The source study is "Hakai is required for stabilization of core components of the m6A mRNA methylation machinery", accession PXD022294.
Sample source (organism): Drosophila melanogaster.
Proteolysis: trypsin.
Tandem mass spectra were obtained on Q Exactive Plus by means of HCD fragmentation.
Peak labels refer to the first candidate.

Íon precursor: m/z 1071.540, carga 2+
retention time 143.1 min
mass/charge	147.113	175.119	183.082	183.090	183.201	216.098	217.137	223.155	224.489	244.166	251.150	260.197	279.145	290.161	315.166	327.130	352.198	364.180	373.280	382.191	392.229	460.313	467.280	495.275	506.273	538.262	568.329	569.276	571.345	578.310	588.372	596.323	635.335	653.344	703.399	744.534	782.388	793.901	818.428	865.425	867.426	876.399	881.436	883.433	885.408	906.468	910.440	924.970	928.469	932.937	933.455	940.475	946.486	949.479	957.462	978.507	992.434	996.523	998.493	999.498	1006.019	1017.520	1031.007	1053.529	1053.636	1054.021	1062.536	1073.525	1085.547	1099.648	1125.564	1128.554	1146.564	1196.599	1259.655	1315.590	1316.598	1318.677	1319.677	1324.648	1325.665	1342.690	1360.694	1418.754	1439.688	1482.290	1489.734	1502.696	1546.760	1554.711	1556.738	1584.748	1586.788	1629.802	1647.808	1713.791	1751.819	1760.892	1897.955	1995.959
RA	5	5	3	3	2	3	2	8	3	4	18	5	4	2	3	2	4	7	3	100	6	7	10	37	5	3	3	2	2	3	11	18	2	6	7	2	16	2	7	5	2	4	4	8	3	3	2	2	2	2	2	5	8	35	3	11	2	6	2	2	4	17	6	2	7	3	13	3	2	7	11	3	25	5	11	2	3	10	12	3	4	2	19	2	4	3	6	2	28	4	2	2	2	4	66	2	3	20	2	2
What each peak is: y_1 at 147.11 | y_2 at 260.20 | y_3 at 373.28 | y_4 at 460.31 | y_5 at 588.37 | y_6 at 703.40 | y_7 at 818.43 | y_8 at 946.49 | y_9 at 1017.52 | y_10 at 1146.56 | y_11 at 1259.66 | y_12 at 1360.69 | y_13 at 1489.73 | y_14 at 1546.76 | y_15 at 1647.81 | y_16 at 1760.89 | y_17 at 1897.96 | y_17 2+ at 949.48 | y_18 2+ at 1006.02 | b_3 at 382.19 | b_4 at 495.28 | b_5 at 596.32 | b_6 at 653.34 | b_7 at 782.39 | b_8 at 883.43 | b_9 at 996.52 | b_10 at 1125.56 | b_11 at 1196.60 | b_12 at 1324.65 | b_13 at 1439.69 | b_14 at 1554.71 | b_16 2+ at 885.41 | b_18 at 1995.96 | b_18 2+ at 998.49 | y_5-NH3 at 571.35 | y_8-H2O at 928.47 | y_10-H2O at 1128.55 | y_12-H2O at 1342.69 | y_15-H2O at 1629.80 | y_17-H2O 2+ at 940.48 | b_3-H2O at 364.18 | b_5-H2O at 578.31 | b_6-H2O at 635.34 | b_8-H2O at 865.43 | b_9-H2O at 978.51 | b_16-H2O 2+ at 876.40 | b_17-H2O 2+ at 932.94 | a_2 at 217.14 | a_4 at 467.28 | a_5 at 568.33 | precursor-H2O 2+ at 1062.54 | int. QS at 216.10 | int. IH-CO at 223.16 | int. IH at 251.15 | int. HIT at 352.20
Candidate sequences:
1. MIHITGETIEAQDDQSLLK 0.99
PTMs: none
Monoisotopic mass: 2141.0674 Da
Share of listed intensity explained: 81%
Neutral mass: 2141.065 Da
Residues whose order the peaks leave open: none